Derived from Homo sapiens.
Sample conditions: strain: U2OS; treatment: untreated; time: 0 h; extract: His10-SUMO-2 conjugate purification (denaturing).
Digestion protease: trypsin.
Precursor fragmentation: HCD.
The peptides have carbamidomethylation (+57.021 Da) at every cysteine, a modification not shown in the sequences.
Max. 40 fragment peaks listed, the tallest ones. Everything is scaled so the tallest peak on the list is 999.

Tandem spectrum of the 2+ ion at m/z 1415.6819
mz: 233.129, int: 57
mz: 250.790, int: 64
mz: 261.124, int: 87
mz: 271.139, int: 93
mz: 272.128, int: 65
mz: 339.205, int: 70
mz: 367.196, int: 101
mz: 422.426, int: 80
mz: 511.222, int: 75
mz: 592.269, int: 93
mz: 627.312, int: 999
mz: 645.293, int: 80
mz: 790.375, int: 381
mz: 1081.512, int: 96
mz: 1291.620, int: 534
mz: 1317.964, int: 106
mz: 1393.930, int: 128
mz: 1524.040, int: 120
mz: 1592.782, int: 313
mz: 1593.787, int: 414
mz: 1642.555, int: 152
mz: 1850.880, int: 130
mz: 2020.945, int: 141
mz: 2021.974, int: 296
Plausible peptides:
#1 VGNVEYFGLGNSPGFPLQYYPYYGK picked at isotope +1 [85%]
Formula: C137H185N29O37
Calculated monoisotopic mass: 2828.3486 Da
Share of listed intensity explained: 81%
Bonds covered: 9 of 24
Neutral mass: 2829.349 Da (M+1 peak)
Peak identities:
mz: 233.129, int: 57 int. YP-CO
mz: 250.790, int: 64 ?
mz: 261.124, int: 87 int. YP
mz: 271.139, int: 93 b3+
mz: 272.128, int: 65 ?
mz: 339.205, int: 70 int. PLQ
mz: 367.196, int: 101 y3+
mz: 422.426, int: 80 ?
mz: 511.222, int: 75 ?
mz: 592.269, int: 93 ?
mz: 627.312, int: 999 y5+
mz: 645.293, int: 80 b6-NH3+
mz: 790.375, int: 381 y6+
mz: 1081.512, int: 96 y8+
mz: 1291.620, int: 534 y10+
mz: 1317.964, int: 106 ?
mz: 1393.930, int: 128 ?
mz: 1524.040, int: 120 ?
mz: 1592.782, int: 313 y13+
mz: 1593.787, int: 414 y13+ M+1
mz: 1642.555, int: 152 ?
mz: 1850.880, int: 130 y16+
mz: 2020.945, int: 141 y18+
mz: 2021.974, int: 296 b19-H2O+